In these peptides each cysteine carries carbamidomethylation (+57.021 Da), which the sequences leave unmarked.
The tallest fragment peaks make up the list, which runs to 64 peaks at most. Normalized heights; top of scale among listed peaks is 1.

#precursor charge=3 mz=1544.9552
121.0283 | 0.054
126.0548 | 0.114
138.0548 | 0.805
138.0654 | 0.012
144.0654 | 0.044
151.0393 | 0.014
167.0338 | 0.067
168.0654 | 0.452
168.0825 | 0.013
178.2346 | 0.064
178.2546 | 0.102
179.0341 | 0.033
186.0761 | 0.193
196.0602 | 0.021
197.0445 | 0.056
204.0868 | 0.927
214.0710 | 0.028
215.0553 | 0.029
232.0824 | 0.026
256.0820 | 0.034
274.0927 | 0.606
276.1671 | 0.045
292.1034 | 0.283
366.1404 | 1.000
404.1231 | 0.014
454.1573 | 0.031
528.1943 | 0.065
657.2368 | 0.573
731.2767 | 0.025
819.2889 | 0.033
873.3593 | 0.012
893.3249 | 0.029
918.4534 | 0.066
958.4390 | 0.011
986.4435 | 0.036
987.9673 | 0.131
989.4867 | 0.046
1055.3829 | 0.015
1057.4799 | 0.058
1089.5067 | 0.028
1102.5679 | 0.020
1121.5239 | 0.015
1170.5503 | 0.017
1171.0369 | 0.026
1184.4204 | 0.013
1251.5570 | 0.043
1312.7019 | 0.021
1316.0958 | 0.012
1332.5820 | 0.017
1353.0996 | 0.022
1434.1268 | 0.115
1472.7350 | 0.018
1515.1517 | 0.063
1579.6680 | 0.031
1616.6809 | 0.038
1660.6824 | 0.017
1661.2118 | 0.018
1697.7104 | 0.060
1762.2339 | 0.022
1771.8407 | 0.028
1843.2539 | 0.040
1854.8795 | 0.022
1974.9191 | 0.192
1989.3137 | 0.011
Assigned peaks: {"oxonium HexNAc fragment": 138.0548, "oxonium HexNAc fragment": 144.0654, "oxonium HexNAc-2H2O": 168.0654, "oxonium HexNAc-H2O": 186.0761, "oxonium HexNAc": 204.0868, "oxonium NeuAc-H2O": 274.0927, "y2": 276.1671, "oxonium NeuAc": 292.1034, "oxonium HexHexNAc": 366.1404, "int(CQD)": 404.1231, "oxonium Hex2HexNAc": 528.1943, "oxonium HexHexNAcNeuAc": 657.2368, "b7": 873.3593, "b8": 986.4435, "Y1^2": 987.9673, "b9": 1057.4799, "Y2^2": 1089.5067, "Y3^2": 1170.5503, "Y4^2": 1251.5570, "Y5^2": 1332.5820, "Y0": 1771.8407, "Y1": 1974.9191}
Ranking:
#1 VCQDCPLLAPLN[Glycan:HexNAc5Hex6NeuAc3]DTR	fairly confident, 90%
Modifications: an N-glycan of composition HexNAc5Hex6NeuAc3 on N12
Elemental formula: C182H298N30O104S2
Calculated mass: 4631.8394 Da
Error: +1.0 ppm
Intensity explained: 79%
Bond coverage: 4 of 14
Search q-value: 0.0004
From protein: Alpha-2-HS-glycoprotein (AHSG, P02765)
Residues: 145-159
Neutral mass: 4631.844 Da
Residues the ladder does not order: V1-L7, P10-D13, T14-R15

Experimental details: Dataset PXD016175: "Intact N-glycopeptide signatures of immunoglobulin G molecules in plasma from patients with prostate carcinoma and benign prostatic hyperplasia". The sample material stems from Homo sapiens. Experimental condition: material: blood plasma, purified IgG; clinical group: benign prostatic hyperplasia; extract: HILIC N-glycopeptide enrichment. Digestion of the proteins employed trypsin. Instrument and fragmentation method: Orbitrap Fusion Lumos, HCD.